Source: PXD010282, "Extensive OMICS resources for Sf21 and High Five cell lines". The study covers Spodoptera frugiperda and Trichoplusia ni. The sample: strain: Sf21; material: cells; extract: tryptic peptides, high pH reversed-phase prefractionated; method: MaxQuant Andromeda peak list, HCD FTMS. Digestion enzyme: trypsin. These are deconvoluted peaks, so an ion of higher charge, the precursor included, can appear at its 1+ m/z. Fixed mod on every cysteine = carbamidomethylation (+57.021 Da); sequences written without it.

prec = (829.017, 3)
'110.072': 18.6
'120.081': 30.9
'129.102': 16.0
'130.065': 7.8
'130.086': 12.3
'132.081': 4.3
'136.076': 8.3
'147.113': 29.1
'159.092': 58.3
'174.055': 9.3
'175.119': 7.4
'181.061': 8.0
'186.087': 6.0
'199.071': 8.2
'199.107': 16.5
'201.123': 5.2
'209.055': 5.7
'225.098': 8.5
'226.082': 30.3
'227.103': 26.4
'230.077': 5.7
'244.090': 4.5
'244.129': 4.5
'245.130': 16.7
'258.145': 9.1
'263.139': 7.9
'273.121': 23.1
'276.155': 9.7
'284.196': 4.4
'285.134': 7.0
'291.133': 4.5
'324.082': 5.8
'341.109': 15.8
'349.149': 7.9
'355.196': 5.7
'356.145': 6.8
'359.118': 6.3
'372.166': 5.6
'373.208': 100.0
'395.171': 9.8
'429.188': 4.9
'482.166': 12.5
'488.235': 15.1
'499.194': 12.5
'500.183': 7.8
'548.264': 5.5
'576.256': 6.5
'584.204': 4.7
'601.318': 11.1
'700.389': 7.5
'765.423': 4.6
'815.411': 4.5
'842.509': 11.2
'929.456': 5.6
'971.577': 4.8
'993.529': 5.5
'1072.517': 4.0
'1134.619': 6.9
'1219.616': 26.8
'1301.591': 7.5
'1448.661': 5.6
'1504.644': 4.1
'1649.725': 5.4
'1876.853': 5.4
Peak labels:
| m/z | ion |
|---|---|
| 147.113 | y1 +K |
| 276.155 | y2 +E |
| 373.208 | y3 +P |
| 488.235 | y4 +D |
| 601.318 | y5 +L |
| 700.389 | y6 +V |
| 815.411 | y7 +D |
| 929.456 | y8 +N |
| 1649.725 | y13 |
| 244.090 | b2 +EN |
| 359.118 | b3 +D |
| 129.102 | y1-H2O |
| 130.086 | y1-NH3 |
| 258.145 | y2-H2O |
| 355.196 | y3-H2O |
| 1448.661 | y12-CH4SO |
| 1876.853 | y16-CH4SO |
| 226.082 | b2-H2O |
| 341.109 | b3-H2O |
| 584.204 | b5-H2O |
| 199.107 | int(PE-CO) |
| 225.098 | int(SH) |
| 227.103 | int(PE) |
| 230.077 | int(ND) |
| 285.134 | int(HF) |
| 372.166 | int(FSH) |
| 429.188 | int(GFSH) |
| 110.072 | immonium H |
| 120.081 | immonium F |
| 159.092 | immonium W |
Proposed sequence: ENDWGFSHFM(+15.99)AW(+31.99)NDVLDPEK
Confidence: 0.75
Alternatives: ENDW(+31.99)GFSHFM(+15.99)AWNDVLDPEK, 0.05
Observed mass: 2484.029 Da